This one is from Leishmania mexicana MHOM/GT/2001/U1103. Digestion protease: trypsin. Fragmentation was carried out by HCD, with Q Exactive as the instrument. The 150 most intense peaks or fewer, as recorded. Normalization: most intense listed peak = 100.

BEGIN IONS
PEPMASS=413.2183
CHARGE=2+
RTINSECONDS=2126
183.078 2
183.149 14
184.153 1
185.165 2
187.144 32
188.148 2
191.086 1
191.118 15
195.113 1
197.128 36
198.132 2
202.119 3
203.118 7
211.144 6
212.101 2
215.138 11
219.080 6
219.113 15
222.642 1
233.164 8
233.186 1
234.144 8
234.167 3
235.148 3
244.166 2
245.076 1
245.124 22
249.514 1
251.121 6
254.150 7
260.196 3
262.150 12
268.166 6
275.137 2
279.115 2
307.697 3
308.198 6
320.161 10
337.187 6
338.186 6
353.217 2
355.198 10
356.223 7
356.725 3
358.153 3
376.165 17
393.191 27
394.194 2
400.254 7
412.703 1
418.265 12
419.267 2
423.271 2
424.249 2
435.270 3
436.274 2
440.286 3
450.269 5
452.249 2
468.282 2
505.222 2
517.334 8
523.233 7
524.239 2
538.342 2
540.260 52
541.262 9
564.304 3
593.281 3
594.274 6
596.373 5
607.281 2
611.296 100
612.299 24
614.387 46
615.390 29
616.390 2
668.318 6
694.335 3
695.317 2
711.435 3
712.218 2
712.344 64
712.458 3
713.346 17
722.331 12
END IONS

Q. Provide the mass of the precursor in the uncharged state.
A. 824.422 Da, where the mass equals 2 times (m/z − 1.00728).

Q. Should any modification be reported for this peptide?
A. No, none to report.

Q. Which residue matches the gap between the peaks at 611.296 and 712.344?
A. A residue mass of 101.048, that of threonine (T), matches the observed gap of 101.048.

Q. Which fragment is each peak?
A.
262.15 y2 +SR
393.19 y3 +M
540.26 y4 +F
611.30 y5 +A
712.34 y6 +T
215.14 b2 +LT
245.12 y2-NH3
376.17 y3-NH3
523.23 y4-NH3
593.28 y5-H2O
594.27 y5-NH3
694.34 y6-H2O
695.32 y6-NH3
197.13 b2-H2O
268.17 b3-H2O
187.14 a2
191.09 internal MS-CO
191.12 internal AF-CO
219.08 internal MS
219.11 internal AF
251.12 internal FM-CO
279.12 internal FM
320.16 internal TAF
188.15 a2+i
198.13 b2-H2O+i
394.19 y3+i
524.24 y4-NH3+i
541.26 y4+i
612.30 y5+i
713.35 y6+i

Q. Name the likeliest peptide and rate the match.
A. LTAFMSR (confidence 0.99)
Further peaks fit a co-eluting peptide: LPPVGTLK (2+, m/z 412.77): b2 211.14, y2 260.20, b3 308.20, y4 418.27, y5 517.33, y6 614.39, y7 711.44